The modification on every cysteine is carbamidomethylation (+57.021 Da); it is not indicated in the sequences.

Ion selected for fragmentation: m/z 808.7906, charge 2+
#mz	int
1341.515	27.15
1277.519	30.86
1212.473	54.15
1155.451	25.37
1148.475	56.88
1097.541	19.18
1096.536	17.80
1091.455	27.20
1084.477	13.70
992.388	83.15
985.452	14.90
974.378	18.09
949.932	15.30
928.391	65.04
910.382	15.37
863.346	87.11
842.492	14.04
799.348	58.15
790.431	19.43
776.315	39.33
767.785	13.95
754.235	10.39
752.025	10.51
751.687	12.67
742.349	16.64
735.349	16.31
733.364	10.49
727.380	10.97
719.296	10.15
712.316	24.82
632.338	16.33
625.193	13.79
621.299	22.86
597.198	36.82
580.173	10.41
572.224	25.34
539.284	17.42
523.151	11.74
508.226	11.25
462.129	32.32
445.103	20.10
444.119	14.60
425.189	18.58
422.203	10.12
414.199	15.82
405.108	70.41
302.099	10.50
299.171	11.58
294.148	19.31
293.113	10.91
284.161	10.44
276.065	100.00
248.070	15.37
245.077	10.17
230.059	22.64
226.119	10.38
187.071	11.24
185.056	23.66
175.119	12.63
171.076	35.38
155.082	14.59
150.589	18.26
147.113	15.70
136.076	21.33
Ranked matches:
- CDEGYESGFM[Oxidation]MM[Oxidation]K [fairly high, 85%]
- CDEGYESGFM[Oxidation]M[Oxidation]MK [very low, 5%]
- CDEGYESGFMM[Oxidation]M[Oxidation]K [very low, 5%]
Positional isomers that this scan does not fully resolve.
Mods: oxidation on M10 and oxidation on M12 | Monoisotopic mass: 1615.5663 Da | Explained intensity: 68% | Bonds covered: 11 of 12 | Species: Homo sapiens | Neutral mass: 1615.567 Da
Marked peaks, assuming the first: imm. Y = 136.076, y1 = 147.113, EG internal = 187.071, DE internal = 245.077, a2 = 248.070, b2 = 276.065, YE internal = 293.113, y2 = 294.148, DEG internal = 302.099, b3 = 405.108, y3 = 425.189, b4-H2O = 444.119, b4 = 462.129, y4-CH4SO = 508.226, y4 = 572.224, a5 = 597.198, b5 = 625.193, y6-CH4SO = 712.316, y5 = 719.296, b6 = 754.235, y6 = 776.315, y7-CH4SO = 799.348, y7 = 863.346, y8-CH4SO = 928.391, y8-H2O = 974.378, y8 = 992.388, y9-CH4SO = 1091.455, y10-CH4SO = 1148.475, y9 = 1155.451, y10 = 1212.473, y11-CH4SO = 1277.519, y11 = 1341.515

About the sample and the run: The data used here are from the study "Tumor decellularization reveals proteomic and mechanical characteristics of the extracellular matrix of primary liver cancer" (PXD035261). The analysed material came from Homo sapiens. Proteins were subjected to digestion with trypsin. Fragmentation by HCD; spectra measured on Orbitrap Fusion Lumos.